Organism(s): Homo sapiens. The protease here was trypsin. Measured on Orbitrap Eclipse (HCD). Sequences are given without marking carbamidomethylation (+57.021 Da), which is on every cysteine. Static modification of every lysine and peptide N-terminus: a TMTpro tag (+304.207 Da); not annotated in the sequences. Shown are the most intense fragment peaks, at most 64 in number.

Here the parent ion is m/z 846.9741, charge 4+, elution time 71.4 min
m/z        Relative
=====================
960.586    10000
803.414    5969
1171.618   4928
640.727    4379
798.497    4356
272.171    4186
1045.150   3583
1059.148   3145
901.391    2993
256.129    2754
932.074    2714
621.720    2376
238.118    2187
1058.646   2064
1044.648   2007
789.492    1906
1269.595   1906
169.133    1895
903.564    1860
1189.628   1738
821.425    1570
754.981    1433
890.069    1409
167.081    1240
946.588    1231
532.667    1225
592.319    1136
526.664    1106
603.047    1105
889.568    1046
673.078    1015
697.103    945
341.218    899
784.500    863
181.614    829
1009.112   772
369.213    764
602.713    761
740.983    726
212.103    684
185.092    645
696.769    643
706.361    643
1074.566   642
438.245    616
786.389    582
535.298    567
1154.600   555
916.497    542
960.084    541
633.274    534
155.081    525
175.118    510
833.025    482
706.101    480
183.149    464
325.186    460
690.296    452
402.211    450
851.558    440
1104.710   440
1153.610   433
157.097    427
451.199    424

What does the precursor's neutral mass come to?
The m/z less the proton mass (1.00728), all multiplied by 4, is 3383.867 Da.

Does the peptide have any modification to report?
Yes - phosphorylation on S25.

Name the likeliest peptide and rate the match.
NKPRPPPLSPLGGPVPSALPNGPPS(+79.97)PR, probability 99%

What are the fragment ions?
int. GP 155.081, int. SP-CO 157.097, int. SP-H2O 167.081, y1 175.118, int. SP 185.092, int. PN 212.103, int. PSA-H2O 238.118, int. PSA 256.129, y2 272.171, int. LPN 325.186, int. PSAL 369.213, y8-H3PO4 2+ 402.211, y4-H3PO4 438.245, y8 2+ 451.199, b9 3+ 532.667, y5-H3PO4 535.298, y6-H3PO4 592.319, b11 3+ 602.713, b11 3+ M+1 603.047, b12 3+ 621.720, y5 633.274, b13 3+ 640.727, b14 3+ 673.078, y6 690.296, b15 3+ 706.101, y7-H3PO4 706.361, b8 2+ 754.981, b9-H2O 2+ 789.492, b9 2+ 798.497, y8-H3PO4 803.414, b2 851.558, y8 901.391, b11 2+ 903.564, y9-H3PO4 916.497, b12 2+ 932.074, b13 2+ 960.586, b14 2+ 1009.112, b15 2+ 1058.646, b15 2+ M+1 1059.148, y11-H3PO4 1074.566, b4 1104.710, y12-H3PO4 1171.618, y12 1269.595